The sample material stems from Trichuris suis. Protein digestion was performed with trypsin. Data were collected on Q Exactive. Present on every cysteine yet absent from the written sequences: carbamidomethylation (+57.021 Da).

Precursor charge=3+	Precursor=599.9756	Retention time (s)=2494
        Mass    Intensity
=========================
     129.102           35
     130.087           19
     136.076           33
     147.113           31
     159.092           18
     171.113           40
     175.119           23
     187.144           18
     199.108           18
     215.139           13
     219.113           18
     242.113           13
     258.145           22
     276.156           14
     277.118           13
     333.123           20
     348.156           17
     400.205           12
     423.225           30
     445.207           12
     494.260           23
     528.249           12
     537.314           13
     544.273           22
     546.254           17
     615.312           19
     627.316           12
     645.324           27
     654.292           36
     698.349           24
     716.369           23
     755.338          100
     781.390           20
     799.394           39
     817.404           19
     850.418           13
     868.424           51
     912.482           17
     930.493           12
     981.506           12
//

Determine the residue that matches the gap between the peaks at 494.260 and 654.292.
A difference of 160.032 is observed; it matches cysteine (C) with carbamidomethylation, residue mass 160.031.

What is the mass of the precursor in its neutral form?
1796.905 Da, obtained as 3 × (m/z − 1.00728).

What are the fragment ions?
y6: 755.338
y7: 868.424
a2: 171.113
b8-H2O: 799.394
y5: 654.292
y1-H2O: 129.102
imm Y: 136.076
y1: 147.113
y3: 423.225
b6: 645.324
b7-H2O: 698.349
y4: 494.260
int. PPSYV: 544.273
y2-H2O: 258.145
int. TCA: 333.123
b8: 817.404
int. PPSYVA: 615.312
y1-NH3: 130.087
int. AF: 219.113
int. TL-CO: 187.144
b2: 199.108
b5: 546.254
int. PSY: 348.156
b9-H2O: 912.482
y2: 276.156
int. TL: 215.139
y7-H2O: 850.418
int. FE: 277.118
int. PPSY: 445.207
b9: 930.493
y8: 981.506
b6-H2O: 627.316
b5-H2O: 528.249

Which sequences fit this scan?
TPPSYVATLLTCAFEK
Confidence in the match: secure, 98%

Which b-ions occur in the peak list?
b2, b5, b6, b8 and b9.

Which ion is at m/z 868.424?
The signal at m/z 868.424 corresponds to y7, namely the last 7 residues (LTCAFEK), charge 1+.

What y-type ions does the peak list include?
y1, y2, y3, y4, y5, y6, y7 and y8.

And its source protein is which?
SCP domain-containing protein (M514_04729, A0A085N8J0), residues 150 to 165 (not unique: other genes encoding it, 1).